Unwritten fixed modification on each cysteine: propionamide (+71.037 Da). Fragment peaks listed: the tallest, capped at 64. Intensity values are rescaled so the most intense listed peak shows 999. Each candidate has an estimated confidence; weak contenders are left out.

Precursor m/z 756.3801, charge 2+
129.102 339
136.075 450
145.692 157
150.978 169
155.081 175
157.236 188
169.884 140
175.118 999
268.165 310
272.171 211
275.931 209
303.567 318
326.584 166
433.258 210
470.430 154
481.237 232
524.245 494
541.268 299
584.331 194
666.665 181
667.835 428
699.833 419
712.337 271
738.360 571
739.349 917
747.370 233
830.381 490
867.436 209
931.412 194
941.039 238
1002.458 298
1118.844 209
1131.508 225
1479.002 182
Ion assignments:
- y(1) +R, 175.12
- y(2) +P, 272.17
- y(7), 830.38
- y(9) +AT, 1002.46
- y(10) +E, 1131.51
- y(13) 2+ +PGL, 699.83
- b(3) +LPG, 268.17
- y(13)-CH4SO 2+, 667.84
- prec-H2O 2+, 747.37
Candidate: LPGLEATGPQM[Oxidation]EPR (confidence 99%)
Mods: oxidation on M11 | Monoisotopic mass: 1510.7450 Da | Precursor error: +0.4 ppm | Share of listed intensity explained: 34% | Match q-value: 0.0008 | Source protein: Phosphopantothenoylcysteine decarboxylase (PPCDC, A0A3Q1MNK4) | Location: 8-21 | Protein's organism: Bos taurus | Neutral mass: 1510.746 Da | Order not shown by the fragments: P2-G3, A6-T7, G8-E12

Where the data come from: The sample is from Bos taurus. The digestion used trypsin. Spectra from Q Exactive HF.